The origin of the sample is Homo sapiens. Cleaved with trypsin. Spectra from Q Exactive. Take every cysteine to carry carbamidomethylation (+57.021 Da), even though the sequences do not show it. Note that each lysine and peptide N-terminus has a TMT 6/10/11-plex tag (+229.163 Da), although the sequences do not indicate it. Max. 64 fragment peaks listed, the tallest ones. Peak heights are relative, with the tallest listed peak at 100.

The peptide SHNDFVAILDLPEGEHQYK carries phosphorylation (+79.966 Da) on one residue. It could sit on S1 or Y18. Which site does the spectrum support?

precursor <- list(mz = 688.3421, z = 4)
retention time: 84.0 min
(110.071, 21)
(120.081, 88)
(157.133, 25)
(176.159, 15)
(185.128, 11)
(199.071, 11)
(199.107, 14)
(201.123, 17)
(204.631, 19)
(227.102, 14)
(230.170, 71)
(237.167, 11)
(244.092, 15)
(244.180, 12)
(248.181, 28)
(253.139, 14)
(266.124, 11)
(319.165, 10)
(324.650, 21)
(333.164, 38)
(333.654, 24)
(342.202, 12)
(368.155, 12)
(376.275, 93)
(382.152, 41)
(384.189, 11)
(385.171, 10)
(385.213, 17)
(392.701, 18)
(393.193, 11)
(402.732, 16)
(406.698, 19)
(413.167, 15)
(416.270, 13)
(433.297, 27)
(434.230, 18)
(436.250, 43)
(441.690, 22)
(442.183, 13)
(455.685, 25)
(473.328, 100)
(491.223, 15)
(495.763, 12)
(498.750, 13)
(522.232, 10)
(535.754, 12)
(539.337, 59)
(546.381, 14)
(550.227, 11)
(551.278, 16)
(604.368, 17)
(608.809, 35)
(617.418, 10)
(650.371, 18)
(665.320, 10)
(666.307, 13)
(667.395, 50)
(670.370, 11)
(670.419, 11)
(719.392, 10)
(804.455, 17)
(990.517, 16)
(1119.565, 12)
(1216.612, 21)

S1 is the site: S[Phospho]HNDFVAILDLPEGEHQYK. Checked against b4(2+) at 382.152, y2 at 539.337 and y3 at 667.395: S1 fits, no fit for Y18.

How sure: firm
Annotated peaks:
376.275,y1
539.337,y2
667.395,y3
804.455,y4
402.732,y4(2+)
990.517,y6
495.763,y6(2+)
1119.565,y7
1216.612,y8
608.809,y8(2+)
382.152,b4(2+)
455.685,b5(2+)
650.371,y3-NH3
551.278,y7-H2O(2+)
436.250,b2-H3PO4
665.320,b4-H3PO4
333.164,b4-H3PO4(2+)
406.698,b5-H3PO4(2+)
157.133,internal AI-CO
185.128,internal AI
199.107,internal PE-CO
227.102,internal PE
266.124,internal HQ
342.202,internal ILD
413.167,internal PEGE
550.227,internal PEGEH
110.071,imm(H)
120.081,imm(F)
230.170,cleaved tag